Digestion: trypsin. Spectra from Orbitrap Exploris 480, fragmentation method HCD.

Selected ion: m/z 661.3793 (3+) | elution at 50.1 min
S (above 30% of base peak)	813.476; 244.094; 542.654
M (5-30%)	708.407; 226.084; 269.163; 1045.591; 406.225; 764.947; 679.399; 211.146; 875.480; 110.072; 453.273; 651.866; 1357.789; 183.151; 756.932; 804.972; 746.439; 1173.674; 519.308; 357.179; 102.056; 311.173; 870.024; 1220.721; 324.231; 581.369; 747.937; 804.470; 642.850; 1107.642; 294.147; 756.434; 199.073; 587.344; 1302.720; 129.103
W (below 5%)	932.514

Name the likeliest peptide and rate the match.
ENLPLLEKGIENLIHHI (confidence 99%)

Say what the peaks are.
102.056  a1
110.072  imm. H
183.151  LP-CO internal
211.146  LP internal
226.084  b2-H2O
244.094  b2
269.163  y2
324.231  LPL internal
357.179  b3
406.225  y3
453.273  PLLE internal
519.308  y4
542.654  y14+++
581.369  PLLEK internal
587.344  y10++
642.850  y11-H2O++
651.866  y11++
708.407  y12++
746.439  y6
756.434  y13-NH3++
756.932  y13-NH3++ M+1
764.947  y13++
804.470  y14-H2O++
804.972  y14-NH3++
813.476  y14++
870.024  y15++
875.480  y7
1045.591  y9
1107.642  b10
1173.674  y10
1302.720  y11